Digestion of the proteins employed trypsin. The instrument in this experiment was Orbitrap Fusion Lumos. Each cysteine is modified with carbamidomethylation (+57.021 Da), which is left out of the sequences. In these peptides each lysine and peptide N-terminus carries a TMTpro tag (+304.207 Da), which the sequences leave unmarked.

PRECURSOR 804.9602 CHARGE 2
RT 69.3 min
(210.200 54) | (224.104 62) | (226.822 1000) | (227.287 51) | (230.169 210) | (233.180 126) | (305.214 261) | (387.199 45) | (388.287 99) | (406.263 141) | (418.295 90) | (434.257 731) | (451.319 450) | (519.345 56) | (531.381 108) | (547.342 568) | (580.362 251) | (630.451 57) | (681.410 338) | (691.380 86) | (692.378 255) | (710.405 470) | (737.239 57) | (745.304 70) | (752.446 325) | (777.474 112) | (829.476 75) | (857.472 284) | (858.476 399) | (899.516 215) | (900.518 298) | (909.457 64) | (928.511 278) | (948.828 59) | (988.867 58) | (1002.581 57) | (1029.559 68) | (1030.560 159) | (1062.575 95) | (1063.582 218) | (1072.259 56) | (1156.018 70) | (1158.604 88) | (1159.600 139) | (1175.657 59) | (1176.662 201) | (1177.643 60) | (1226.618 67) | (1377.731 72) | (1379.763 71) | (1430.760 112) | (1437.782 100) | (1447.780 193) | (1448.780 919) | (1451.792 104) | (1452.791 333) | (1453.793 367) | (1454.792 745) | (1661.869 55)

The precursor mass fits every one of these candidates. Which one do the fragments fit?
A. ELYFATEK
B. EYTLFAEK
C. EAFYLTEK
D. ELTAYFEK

The answer is A.

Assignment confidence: very high
Peak assignments: b1 (434.26), b2 (547.34), b3 (710.41), y1 (451.32), y3 (681.41), y4 (752.45), a5 (900.52), b4 (857.47), b5 (928.51), intact tag (305.21), y2 (580.36), y5 (899.52), a1 (406.26), y6 (1062.58), b7 (1158.60), a4 (829.48), b6 (1029.56), y7 (1175.66), a2 (519.35)